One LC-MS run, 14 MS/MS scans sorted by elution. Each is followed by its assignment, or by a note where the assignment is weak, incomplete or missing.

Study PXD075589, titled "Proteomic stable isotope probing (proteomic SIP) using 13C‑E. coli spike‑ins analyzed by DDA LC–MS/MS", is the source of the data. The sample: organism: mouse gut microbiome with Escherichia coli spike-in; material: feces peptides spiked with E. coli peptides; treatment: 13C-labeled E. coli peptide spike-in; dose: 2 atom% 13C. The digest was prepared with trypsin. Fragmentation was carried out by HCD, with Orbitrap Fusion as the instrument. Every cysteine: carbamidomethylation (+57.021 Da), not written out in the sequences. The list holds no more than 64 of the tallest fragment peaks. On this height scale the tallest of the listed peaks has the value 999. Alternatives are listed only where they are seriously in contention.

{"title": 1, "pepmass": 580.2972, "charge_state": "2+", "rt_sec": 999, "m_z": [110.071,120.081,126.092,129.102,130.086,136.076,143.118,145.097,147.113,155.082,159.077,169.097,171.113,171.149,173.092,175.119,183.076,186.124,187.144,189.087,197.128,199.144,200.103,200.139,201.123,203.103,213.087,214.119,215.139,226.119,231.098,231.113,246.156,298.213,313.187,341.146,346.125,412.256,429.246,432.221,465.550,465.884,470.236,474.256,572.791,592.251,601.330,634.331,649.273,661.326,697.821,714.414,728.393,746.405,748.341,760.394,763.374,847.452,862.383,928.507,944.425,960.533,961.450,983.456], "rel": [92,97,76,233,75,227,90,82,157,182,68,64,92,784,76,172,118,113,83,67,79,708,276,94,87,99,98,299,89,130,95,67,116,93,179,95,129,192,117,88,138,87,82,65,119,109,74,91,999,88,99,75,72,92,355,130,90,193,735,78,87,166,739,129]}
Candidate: VVVNHHDPDK (50%)
Fragment assignments:
- 171.15: a2
- 961.45: y8
- 862.38: y7
- 199.14: b2
- 748.34: y6
- 129.10: y1-H2O
- 412.26: b4
- 313.19: int VVN
- 147.11: y1
- 298.21: b3
- 110.07: H immonium
- 944.43: y8-NH3
- 130.09: y1-NH3

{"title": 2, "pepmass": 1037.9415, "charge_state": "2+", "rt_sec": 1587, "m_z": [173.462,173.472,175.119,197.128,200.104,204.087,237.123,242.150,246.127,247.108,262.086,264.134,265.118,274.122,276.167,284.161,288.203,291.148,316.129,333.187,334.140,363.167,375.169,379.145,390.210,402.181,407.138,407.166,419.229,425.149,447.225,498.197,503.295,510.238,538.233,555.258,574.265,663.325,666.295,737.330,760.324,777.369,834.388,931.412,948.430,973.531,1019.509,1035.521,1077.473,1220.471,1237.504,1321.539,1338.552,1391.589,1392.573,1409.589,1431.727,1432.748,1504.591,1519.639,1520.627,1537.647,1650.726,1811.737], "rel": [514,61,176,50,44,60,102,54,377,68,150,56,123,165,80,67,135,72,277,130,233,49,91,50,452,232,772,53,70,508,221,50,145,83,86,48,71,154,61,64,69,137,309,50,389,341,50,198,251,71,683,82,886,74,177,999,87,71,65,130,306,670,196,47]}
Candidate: YTCIQATCENGNCLGGTR (99%)
Precursor error: +0.9 ppm | Cleavage: one end was not made by the enzyme
Fragment assignments:
- 1409.59: y13
- 1338.55: y12
- 407.14: b3-H2O
- 1237.50: y11
- 1537.65: y14
- 425.15: b3
- 390.21: y4
- 948.43: y9
- 246.13: int CI-CO
- 834.39: y8
- 1520.63: y14-NH3
- 1077.47: y10
- 402.18: int CIQ
- 1650.73: y15
- 1392.57: y13-NH3
- 175.12: y1
- 274.12: int CI
- 663.33: y6
- 262.09: int TC
- 503.30: y5
- 777.37: y7
- 1519.64: y14-H2O
- 333.19: y3
- 265.12: b2
- 237.12: a2
- 375.17: int TCI
- 538.23: b4
- 510.24: a4
- 276.17: y2
- 1391.59: y13-H2O
- 1220.47: y11-NH3
- 760.32: y14-H2O^2
- 247.11: b2-H2O
- 737.33: b6
- 666.30: b5
- 242.15: int IQ
- 931.41: y9-NH3
- 200.10: int QA

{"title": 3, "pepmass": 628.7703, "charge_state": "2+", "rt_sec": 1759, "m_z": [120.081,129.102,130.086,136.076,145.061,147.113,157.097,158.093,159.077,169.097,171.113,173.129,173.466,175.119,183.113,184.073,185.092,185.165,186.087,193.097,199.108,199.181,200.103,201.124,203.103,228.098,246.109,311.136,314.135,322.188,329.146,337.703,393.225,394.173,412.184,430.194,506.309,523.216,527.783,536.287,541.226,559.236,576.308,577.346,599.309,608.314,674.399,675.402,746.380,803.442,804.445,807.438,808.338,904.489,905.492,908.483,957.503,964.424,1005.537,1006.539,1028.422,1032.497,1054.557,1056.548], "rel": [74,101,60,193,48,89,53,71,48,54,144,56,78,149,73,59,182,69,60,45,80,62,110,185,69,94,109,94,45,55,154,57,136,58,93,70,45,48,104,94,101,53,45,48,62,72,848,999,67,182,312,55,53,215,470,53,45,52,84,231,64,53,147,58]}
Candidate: EVGYM[Oxidation]YGMYK (40%) or EVGYMYGM[Oxidation]YK (20%)
Positional isomers that this scan does not fully resolve.
Fragment assignments for the first candidate:
- 136.08: Y immonium
- 201.12: a2
- 129.10: y1-H2O
- 147.11: y1
- 1028.42: y8
- 130.09: y1-NH3
- 808.34: y6
- 964.42: y8-CH4SO

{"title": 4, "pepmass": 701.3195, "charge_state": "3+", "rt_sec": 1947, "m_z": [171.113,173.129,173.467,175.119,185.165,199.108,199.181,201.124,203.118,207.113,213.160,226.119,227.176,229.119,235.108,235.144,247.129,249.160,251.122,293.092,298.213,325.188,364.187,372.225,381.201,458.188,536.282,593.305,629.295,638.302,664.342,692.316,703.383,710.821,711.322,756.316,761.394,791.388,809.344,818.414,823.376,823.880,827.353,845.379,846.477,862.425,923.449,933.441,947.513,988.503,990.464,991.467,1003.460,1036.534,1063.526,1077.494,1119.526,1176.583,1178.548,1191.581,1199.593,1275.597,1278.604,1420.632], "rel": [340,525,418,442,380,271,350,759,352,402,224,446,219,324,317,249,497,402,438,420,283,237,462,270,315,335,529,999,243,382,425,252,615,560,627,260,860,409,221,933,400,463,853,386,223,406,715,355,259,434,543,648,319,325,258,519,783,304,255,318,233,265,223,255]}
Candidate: NPSDN[Deamidated]GIGAPTSGDGPAGPYTR (85%) or N[Deamidated]PSDNGIGAPTSGDGPAGPYTR (5%)
Positional isomers that this scan does not fully resolve.
Precursor error: +0.9 ppm
Fragment assignments for the first candidate:
- 593.31: y5
- 818.41: y8
- 761.39: y7
- 827.35: b9
- 991.47: y10 M+1
- 990.46: y10
- 536.28: y4
- 1077.49: y11
- 226.12: int GAP
- 175.12: y1
- 664.34: y6
- 638.30: y13^2
- 933.44: y9
- 458.19: int PTSGD
- 381.20: y7^2
- 1275.60: y13
- 756.32: b8
- 1178.55: y12
- 629.30: y13-H2O^2
- 809.34: b9-H2O

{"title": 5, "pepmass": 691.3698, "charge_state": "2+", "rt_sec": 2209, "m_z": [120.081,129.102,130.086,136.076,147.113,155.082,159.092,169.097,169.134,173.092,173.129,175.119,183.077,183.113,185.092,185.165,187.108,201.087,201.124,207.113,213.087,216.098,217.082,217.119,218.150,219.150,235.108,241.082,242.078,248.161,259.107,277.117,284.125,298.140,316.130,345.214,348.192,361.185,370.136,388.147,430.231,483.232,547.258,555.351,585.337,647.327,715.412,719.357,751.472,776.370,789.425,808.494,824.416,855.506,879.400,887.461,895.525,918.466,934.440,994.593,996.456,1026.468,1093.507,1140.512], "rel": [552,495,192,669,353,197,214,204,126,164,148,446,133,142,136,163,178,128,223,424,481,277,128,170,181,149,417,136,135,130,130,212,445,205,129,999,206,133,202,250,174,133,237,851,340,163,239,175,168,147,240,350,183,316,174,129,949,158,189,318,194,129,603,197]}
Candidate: N[Deamidated]GSQVSGPVPLPTK (90%) or NGSQ[Deamidated]VSGPVPLPTK (5%)
Positional isomers that this scan does not fully resolve.
Precursor error: +0.1 ppm
Fragment assignments for the first candidate:
- 345.21: y3
- 895.53: y9
- 555.35: y5
- 129.10: y1-H2O
- 147.11: y1
- 808.49: y8
- 994.59: y10
- 388.15: b4
- 370.14: b4-H2O
- 130.09: y1-NH3
- 751.47: y7
- 242.08: b3-H2O
- 248.16: y2

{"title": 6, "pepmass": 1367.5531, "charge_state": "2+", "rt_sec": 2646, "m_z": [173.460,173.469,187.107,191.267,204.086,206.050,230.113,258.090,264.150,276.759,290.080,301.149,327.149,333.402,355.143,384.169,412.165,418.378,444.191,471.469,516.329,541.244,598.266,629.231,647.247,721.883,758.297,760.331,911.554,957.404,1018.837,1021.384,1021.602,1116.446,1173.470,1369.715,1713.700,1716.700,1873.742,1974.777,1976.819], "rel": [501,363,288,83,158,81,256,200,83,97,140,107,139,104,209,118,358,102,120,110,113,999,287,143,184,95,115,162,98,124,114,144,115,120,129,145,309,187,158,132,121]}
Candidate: TQAGCEITCPDNSHYELCGPPCPA (90%)
Precursor error: -0.4 ppm | Cleavage: one end was not made by the enzyme
Fragment assignments:
- 541.24: y5
- 412.17: int CGPP
- 1713.70: y15
- 187.11: y2
- 598.27: y6
- 230.11: b2
- 355.14: int PPC
- 258.09: int CP
- 647.25: b6
- 760.33: b7
- 1873.74: y16
- 629.23: b6-H2O
- 290.08: int CE
- 1974.78: y17
- 1976.82: b17
- 444.19: y4
- 758.30: y7
- 301.15: b3

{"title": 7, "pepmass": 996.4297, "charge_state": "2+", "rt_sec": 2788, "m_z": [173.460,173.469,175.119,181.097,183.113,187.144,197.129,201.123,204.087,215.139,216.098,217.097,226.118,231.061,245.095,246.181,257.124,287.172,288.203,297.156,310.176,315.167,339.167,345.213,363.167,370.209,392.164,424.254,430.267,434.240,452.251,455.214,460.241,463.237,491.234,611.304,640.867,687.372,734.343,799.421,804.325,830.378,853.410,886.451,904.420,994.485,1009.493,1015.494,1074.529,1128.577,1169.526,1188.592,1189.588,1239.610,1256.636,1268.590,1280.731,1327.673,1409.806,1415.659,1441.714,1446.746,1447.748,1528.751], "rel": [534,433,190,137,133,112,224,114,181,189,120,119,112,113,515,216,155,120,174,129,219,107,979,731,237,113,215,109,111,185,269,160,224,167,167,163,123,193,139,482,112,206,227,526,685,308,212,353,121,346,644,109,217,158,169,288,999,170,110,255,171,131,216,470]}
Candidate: DDTPM[Oxidation]FVCGVNQDSYVK isolated at M+1 (90%)
Fragment assignments:
- 1169.53: y10
- 1268.59: y11
- 1415.66: y12
- 853.41: y7
- 246.18: y2
- 1009.49: y9
- 830.38: y14^2
- 611.30: y5
- 231.06: b2
- 804.33: b7-H2O

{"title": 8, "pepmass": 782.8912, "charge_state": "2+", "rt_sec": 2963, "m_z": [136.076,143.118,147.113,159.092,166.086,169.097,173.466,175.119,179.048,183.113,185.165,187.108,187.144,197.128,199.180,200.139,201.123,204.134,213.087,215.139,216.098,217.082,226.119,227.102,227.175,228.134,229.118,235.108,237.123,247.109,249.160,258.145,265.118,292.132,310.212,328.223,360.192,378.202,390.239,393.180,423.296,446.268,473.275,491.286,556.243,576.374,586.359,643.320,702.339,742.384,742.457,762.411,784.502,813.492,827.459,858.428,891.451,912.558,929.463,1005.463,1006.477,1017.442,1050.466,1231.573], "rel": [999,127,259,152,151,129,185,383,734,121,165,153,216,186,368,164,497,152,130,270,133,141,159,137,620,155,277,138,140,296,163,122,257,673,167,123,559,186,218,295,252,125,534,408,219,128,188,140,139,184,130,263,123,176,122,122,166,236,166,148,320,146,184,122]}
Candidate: DLAGTVDEPVYIDR isolated at M+2 (65%)
Fragment assignments:
- 136.08: Y immonium
- 201.12: a2
- 175.12: y1
- 1006.48: y8
- 229.12: b2
- 762.41: y6
- 891.45: y7

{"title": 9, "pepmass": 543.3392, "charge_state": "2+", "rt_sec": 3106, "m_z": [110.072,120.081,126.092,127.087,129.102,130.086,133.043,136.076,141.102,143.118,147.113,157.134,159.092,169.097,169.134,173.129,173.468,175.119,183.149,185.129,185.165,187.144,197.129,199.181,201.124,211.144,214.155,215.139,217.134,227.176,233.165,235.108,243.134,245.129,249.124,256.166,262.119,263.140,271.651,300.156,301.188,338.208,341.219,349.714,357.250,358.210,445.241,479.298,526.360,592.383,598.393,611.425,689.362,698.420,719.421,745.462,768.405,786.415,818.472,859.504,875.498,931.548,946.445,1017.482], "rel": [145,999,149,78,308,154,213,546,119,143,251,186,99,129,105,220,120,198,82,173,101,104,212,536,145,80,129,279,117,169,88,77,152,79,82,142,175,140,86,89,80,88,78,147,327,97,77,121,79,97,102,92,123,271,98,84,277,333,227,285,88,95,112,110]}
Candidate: IINFAAVPIK (99%)
Precursor error: -0.6 ppm | Cleavage: one end was not made by the enzyme
Fragment assignments:
- 120.08: F immonium
- 199.18: a2
- 357.25: y3
- 129.10: y1-H2O
- 859.50: y8
- 147.11: y1
- 227.18: b2
- 130.09: y1-NH3
- 598.39: y6
- 745.46: y7
- 341.22: b3

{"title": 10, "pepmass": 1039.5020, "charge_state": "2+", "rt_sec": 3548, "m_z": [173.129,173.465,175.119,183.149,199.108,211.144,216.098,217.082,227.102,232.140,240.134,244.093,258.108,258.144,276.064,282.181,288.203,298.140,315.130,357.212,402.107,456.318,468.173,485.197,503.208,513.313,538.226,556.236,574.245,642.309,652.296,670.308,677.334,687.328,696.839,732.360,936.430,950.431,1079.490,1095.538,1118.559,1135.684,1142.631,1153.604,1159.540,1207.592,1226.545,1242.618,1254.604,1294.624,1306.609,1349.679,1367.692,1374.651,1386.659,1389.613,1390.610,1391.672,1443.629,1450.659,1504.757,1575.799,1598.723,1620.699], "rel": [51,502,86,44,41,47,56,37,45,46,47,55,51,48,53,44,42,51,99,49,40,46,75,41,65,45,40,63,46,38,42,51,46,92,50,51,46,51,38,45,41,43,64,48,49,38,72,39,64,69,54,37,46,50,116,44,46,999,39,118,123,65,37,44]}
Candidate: ASTNEALPSGLTCVTTGWGR (90%)
Precursor error: -0.2 ppm | Cleavage: one end was not made by the enzyme
Fragment assignments:
- 1391.67: y13
- 1504.76: y14
- 315.13: int NEA
- 687.33: b7
- 175.12: y1
- 1294.62: y12
- 1575.80: y15
- 503.21: b5
- 556.24: b6-H2O
- 670.31: b7-NH3
- 1374.65: y13-NH3
- 258.14: int SGL
- 240.13: int SGL-H2O
- 232.14: y2
- 677.33: y6
- 574.25: b6
- 936.43: y8
- 282.18: int ALP
- 485.20: b5-H2O
- 1207.59: y11

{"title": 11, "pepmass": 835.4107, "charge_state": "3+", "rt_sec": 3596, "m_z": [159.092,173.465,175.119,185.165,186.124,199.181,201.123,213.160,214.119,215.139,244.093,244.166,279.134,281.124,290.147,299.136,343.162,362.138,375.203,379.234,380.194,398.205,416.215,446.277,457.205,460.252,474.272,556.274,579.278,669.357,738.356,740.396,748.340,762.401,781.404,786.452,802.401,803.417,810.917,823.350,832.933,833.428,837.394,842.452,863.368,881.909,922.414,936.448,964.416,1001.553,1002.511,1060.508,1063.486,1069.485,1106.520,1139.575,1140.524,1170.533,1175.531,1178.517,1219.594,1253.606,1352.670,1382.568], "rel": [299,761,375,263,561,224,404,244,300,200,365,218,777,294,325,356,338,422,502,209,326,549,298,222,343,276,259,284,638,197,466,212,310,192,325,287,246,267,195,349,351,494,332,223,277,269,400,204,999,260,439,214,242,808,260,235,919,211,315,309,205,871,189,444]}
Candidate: NVNEVIAPALVGM[Oxidation]DVTDQCGIDR isolated at M+2 (90%)
Fragment assignments:
- 964.42: y8
- 186.12: a2
- 1382.57: y12
- 362.14: int M[Oxidation]DV
- 175.12: y1
- 457.21: b4
- 343.16: int VNE
- 290.15: y2
- 748.34: y6
- 1178.52: y10
- 214.12: b2
- 556.27: b5
- 863.37: y7
- 460.25: y4
- 881.91: y16^2
- 1063.49: y9
- 740.40: b7
- 669.36: b6

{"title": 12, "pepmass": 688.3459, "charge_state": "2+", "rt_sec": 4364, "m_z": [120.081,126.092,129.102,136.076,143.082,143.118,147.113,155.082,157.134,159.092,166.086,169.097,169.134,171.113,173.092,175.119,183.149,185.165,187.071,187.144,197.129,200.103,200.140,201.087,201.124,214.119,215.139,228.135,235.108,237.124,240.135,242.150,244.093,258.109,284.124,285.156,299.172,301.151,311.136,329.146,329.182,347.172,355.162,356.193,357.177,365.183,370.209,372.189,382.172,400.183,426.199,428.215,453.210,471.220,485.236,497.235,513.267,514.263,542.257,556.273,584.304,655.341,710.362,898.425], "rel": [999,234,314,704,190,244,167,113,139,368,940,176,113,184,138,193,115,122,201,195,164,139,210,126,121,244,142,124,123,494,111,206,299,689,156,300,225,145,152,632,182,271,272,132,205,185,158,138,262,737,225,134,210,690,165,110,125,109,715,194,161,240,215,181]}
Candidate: AADAAAAIGEGLQAF (99%)
Precursor error: -0.5 ppm | Cleavage: one end was not made by the enzyme
Fragment assignments:
- 120.08: F immonium
- 166.09: y1
- 400.18: b5
- 542.26: b7
- 471.22: b6
- 258.11: b3
- 329.15: b4
- 237.12: y2
- 285.16: int AAAA
- 244.09: int GEG
- 347.17: y3-H2O
- 382.17: b5-H2O
- 143.12: int IG-CO
- 214.12: int AAA
- 655.34: b8
- 299.17: int GLQ
- 453.21: b6-H2O
- 242.15: int LQ
- 357.18: int IGEG
- 187.07: int AD
- 143.08: b2
- 365.18: y3
- 171.11: int IG
- 898.43: b11
- 370.21: int GLQA
- 311.14: b4-H2O
- 301.15: a4
- 200.10: int QA
- 372.19: a5
- 428.22: int EGLQ
- 514.26: a7

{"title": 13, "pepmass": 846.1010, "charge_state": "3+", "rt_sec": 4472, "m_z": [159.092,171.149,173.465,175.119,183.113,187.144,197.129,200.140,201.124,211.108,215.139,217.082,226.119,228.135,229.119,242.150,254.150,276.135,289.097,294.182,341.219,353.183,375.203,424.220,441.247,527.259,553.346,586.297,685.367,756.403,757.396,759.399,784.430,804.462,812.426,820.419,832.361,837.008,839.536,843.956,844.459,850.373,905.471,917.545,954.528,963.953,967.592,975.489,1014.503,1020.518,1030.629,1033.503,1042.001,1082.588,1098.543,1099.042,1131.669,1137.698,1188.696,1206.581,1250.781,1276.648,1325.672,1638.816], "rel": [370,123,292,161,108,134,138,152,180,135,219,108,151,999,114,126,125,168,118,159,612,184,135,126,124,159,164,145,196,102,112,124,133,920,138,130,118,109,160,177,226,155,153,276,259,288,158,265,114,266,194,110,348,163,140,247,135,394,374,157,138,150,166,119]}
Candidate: VVPQNFVVAEQGGEQGLEYVVFK (80%)
Fragment assignments:
- 685.37: b6
- 1325.67: b13
- 1082.59: y9
- 294.18: y2
- 197.13: y3^2
- 784.43: b7
- 171.15: a2

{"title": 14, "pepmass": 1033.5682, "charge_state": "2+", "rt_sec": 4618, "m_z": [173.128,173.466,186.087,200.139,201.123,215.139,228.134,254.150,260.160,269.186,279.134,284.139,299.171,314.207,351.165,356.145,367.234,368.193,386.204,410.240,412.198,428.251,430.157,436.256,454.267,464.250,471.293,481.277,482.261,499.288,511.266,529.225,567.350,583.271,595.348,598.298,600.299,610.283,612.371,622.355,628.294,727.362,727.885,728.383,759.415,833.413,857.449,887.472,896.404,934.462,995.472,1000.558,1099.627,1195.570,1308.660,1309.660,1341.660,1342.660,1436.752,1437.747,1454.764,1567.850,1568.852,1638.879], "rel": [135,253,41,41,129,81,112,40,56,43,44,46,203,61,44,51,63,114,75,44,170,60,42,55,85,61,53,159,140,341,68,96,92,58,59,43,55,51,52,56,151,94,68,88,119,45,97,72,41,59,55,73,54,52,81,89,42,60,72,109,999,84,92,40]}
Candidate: SLLNALPEEVIQHTFNLK (99%)
Precursor error: +0.5 ppm | Cleavage: one end was not made by the enzyme
Fragment assignments:
- 1454.76: y12
- 499.29: b5
- 299.17: int LNA
- 481.28: b5-H2O
- 482.26: b5-NH3
- 173.13: a2
- 201.12: b2
- 759.42: y6
- 228.13: int LN
- 1437.75: y12-NH3
- 1568.85: y13 M+1
- 728.38: y12^2 M+1
- 1567.85: y13
- 1000.56: y8
- 887.47: y7
- 1436.75: y12-H2O
- 727.89: y12^2
- 314.21: b3
- 428.25: b4
- 595.35: b6-NH3
- 622.36: y5
- 1099.63: y9
- 471.29: a5
- 612.37: b6
- 356.15: int PEE
- 410.24: b4-H2O
- 186.09: int NA
- 200.14: int LN-CO
- 1638.88: y14